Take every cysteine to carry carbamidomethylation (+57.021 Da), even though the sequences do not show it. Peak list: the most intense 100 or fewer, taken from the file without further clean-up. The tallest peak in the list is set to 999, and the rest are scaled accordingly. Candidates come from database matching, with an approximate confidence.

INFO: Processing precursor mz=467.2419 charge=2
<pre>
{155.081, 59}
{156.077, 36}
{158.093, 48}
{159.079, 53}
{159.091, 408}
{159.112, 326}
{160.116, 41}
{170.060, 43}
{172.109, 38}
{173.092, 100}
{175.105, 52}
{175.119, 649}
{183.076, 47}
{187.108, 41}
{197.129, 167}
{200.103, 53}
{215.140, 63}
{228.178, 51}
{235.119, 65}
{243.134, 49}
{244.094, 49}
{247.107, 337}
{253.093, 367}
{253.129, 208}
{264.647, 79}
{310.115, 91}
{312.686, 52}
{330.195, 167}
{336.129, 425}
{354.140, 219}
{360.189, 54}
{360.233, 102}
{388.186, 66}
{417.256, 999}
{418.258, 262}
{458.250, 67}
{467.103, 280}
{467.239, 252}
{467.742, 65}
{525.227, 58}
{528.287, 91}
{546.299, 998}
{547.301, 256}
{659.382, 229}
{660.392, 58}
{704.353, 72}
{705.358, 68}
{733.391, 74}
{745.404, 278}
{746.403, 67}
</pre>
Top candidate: [Gln->pyro-Glu]-QYLEGGKR
ID confidence: firm
Monoisotopic mass: 932.4716 Da
Explained intensity: 55%
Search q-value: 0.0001
Protein's organism: Pseudomonas aeruginosa
Precursor neutral mass: 932.469 Da
Peak assignments: 158.09 y1-17 | 175.12 y1 | 215.14 internal LE-28 | 243.13 internal LE | 244.09 internal EGG | 247.11 a2 | 264.65 y5-18^2+ | 330.20 y6^2+ | 360.19 a3 | 360.23 y3 | 388.19 b3 | 417.26 y4 | 418.26 y4 iso1 | 467.24 p^2+ | 467.74 p^2+ iso1 | 528.29 y5-18 | 546.30 y5 | 547.30 y5 iso1 | 659.38 y6

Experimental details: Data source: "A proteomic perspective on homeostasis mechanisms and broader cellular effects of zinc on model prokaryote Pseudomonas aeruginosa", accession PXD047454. The sample under study is from Pseudomonas aeruginosa PAO1. Sample details: material: cells; medium: M9 minimal medium; time: 16 h (mid-log phase). Enzyme used for proteolysis: trypsin. MS instrument: Q Exactive.